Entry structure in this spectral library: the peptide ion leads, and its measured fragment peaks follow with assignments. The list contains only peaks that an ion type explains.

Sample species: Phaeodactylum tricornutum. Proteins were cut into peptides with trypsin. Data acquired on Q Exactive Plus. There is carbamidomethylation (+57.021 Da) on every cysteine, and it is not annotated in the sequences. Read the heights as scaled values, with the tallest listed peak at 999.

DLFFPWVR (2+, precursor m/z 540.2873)
86.097		613 "L/I immonium"
88.040		20 "a1+"
120.081		999 "F immonium"
159.091		100 "W immonium"
175.119		217 "y1+"
201.123		978 "a2+"
229.118		436 "b2+"
233.164		88 "internal LF-CO"
256.144		36 "internal PW-CO"
257.160		25 "y2-NH3+"
261.159		88 "internal LF"
279.163		205 "y4++"
284.139		117 "internal PW"
376.187		75 "b3+"
460.266		35 "y3+"
557.318		719 "y4+"
704.385		351 "y5+"
851.451		347 "y6+"
Reliability: 99%

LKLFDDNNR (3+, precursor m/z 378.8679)
84.081		340 "K-NH3 immonium"
86.097		999 "L/I immonium"
87.056		58 "N immonium"
88.040		68 "D immonium"
112.087		50 "R-NH3 immonium"
120.081		380 "F immonium"
175.118		169 "y1+"
242.185		43 "b2+"
272.135		42 "y2-NH3+"
289.160		97 "y2+"
386.178		37 "y3-NH3+"
403.202		112 "y3+"
518.229		66 "y4+"
633.252		36 "y5+"
780.324		55 "y6+"
Reliability: 99%

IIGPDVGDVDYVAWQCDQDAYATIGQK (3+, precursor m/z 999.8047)
213.086		138 "internal PD"
215.138		148 "internal TI"
258.145		136 "y2-NH3+"
268.165		131 "internal IGP"
332.192		999 "y3+"
383.192		397 "internal IGPD"
445.275		354 "y4+"
546.320		567 "y5+"
617.362		420 "y6+"
780.431		471 "y7+"
851.457		443 "y8+"
966.489		464 "y9+"
981.488		465 "b10+"
1094.555		283 "y10+"
1144.545		431 "b11+"
1209.569		472 "y11+"
1314.663		289 "b13+"
1352.598		132 "y12-NH3+"
1369.595		584 "y12+"
1497.642		215 "y13+"
1500.718		136 "b14+"
Reliability: 99%